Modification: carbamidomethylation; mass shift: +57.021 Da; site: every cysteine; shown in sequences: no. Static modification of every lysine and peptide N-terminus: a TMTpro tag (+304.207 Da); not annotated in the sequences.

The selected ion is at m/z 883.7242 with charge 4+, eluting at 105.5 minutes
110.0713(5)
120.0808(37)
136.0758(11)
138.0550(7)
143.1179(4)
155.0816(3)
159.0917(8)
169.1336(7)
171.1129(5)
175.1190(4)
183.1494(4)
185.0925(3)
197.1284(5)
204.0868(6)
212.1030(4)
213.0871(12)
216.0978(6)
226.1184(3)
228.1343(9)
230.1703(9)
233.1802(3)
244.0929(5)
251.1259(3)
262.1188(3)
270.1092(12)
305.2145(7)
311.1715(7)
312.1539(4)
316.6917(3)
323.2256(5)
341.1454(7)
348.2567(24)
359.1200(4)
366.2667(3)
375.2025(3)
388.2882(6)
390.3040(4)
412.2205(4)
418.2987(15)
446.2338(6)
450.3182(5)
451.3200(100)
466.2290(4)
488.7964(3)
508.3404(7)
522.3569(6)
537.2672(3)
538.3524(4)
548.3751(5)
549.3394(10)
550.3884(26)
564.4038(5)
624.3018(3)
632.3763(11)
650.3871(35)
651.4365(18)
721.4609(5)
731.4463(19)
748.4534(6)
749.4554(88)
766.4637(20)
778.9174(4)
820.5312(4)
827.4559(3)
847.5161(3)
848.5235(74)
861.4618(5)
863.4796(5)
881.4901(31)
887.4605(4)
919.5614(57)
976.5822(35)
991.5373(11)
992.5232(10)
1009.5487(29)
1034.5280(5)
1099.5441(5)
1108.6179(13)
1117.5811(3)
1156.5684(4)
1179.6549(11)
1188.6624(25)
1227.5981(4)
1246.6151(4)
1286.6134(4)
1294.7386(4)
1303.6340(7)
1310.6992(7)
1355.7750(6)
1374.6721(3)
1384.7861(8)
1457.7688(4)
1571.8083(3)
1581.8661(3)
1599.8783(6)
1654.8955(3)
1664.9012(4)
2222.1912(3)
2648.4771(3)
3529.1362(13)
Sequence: LMTVVAGPDPVNTTFLNFMAVQDDTVK (very strong)
Formula: C146[13C]14H257N33[15N]4O47S2 | Calculated monoisotopic mass: 3530.8650 Da | Error: +0.8 ppm | Bond coverage: 21 of 26 | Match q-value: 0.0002 | Protein: 1-phosphatidylinositol 4,5-bisphosphate phosphodiesterase beta-3 (Plcb3, Q99JE6) | Residues: 103-129 | Species: Rattus norvegicus | Precursor neutral mass: 3530.868 Da | Stretches of unproven order: P8-D9, P10-V11, N12-T13, T14-L16
Fragment annotation:
* 451.3200 = y(1)
* 550.3884 = y(2)
* 651.4365 = y(3)
* 766.4637 = y(4)
* 881.4901 = y(5)
* 1009.5487 = y(6)
* 1108.6179 = y(7)
* 1179.6549 = y(8)
* 1310.6992 = y(9)
* 1457.7688 = y(10)
* 1571.8083 = y(11)
* 418.2987 = b(1)
* 549.3394 = b(2)
* 650.3871 = b(3)
* 749.4554 = b(4)
* 848.5235 = b(5)
* 919.5614 = b(6)
* 976.5822 = b(7)
* 1188.6624 = b(9)
* 1384.7861 = b(11)
* 1599.8783 = b(13)
* 2222.1912 = b(18)
* 748.4534 = y(4)-H2O
* 863.4796 = y(5)-H2O
* 991.5373 = y(6)-H2O
* 992.5232 = y(6)-NH3
* 632.3763 = b(3)-H2O
* 731.4463 = b(4)-H2O
* 1581.8661 = b(13)-H2O
* 390.3040 = a(1)
* 721.4609 = a(4)
* 820.5312 = a(5)
* 143.1179 = int(VA-CO)
* 155.0816 = int(GP)
* 169.1336 = int(PV-CO)
* 171.1129 = int(VA)
* 185.0925 = int(PD-CO)
* 197.1284 = int(PV)
* 213.0871 = int(PD)
* 216.0978 = int(NT)
* 226.1184 = int(AGP)
* 228.1343 = int(LN)
* 244.0929 = int(QD)
* 262.1188 = int(NF)
* 270.1092 = int(GPD)
* 311.1715 = int(PVN)
* 312.1539 = int(DPV)
* 341.1454 = int(AGPD)
* 359.1200 = int(QDD)
* 375.2025 = int(FLN)
* 412.2205 = int(PVNT)
* 624.3018 = int(PDPVNT)
* 120.0808 = imm. F
* 305.2145 = intact tag

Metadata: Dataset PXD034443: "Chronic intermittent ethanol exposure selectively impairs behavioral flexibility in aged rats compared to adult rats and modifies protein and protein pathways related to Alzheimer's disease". In terms of species, the sample is from Rattus norvegicus. Recorded for this sample: material: hippocampus; time: young adult (8 weeks old at start); tmt mix: ethanol gavage and water gavage rats; fraction: 14. Cleaved with trypsin. What were the spectra measured on? Q Exactive HF.